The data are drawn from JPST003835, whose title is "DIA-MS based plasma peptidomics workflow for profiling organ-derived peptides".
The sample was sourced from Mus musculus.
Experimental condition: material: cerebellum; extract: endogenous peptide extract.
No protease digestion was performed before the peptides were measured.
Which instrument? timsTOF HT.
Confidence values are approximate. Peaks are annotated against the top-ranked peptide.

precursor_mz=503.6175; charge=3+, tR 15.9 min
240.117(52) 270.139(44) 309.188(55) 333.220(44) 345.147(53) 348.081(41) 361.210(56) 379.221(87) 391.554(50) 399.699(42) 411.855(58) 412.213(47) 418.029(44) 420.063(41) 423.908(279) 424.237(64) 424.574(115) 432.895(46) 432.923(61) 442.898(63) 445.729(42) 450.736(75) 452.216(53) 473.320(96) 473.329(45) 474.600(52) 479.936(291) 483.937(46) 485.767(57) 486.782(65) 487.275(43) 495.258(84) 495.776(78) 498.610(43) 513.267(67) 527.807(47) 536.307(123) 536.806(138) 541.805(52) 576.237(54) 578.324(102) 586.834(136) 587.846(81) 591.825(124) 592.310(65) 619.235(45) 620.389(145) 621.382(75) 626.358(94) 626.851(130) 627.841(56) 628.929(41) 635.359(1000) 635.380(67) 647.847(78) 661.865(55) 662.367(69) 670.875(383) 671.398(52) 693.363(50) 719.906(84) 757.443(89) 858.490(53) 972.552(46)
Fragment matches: 473.32 = y4, 620.39 = y5, 757.44 = y6, 379.22 = y6(2+), 858.49 = y7, 972.55 = y8, 536.31 = y9(2+), 586.83 = y10(2+), 635.36 = y11(2+), 423.91 = y11(3+), 670.88 = y12(2+), 479.94 = y13(3+), 578.32 = y10-17(2+), 626.36 = y11-18(2+), 626.85 = y11-17(2+), 661.87 = y12-18(2+), 662.37 = y12-17(2+), 513.27 = PTVNT internal, 536.81 = y9(2+) iso1
Peptide matches:
  APAPTVNTHFGKLR [99%]
Formula: C68H109N21O18
Precursor error: +3.1 ppm
Explained intensity: 56%
Bonds covered: 10 of 13
Measured neutral mass: 1507.831 Da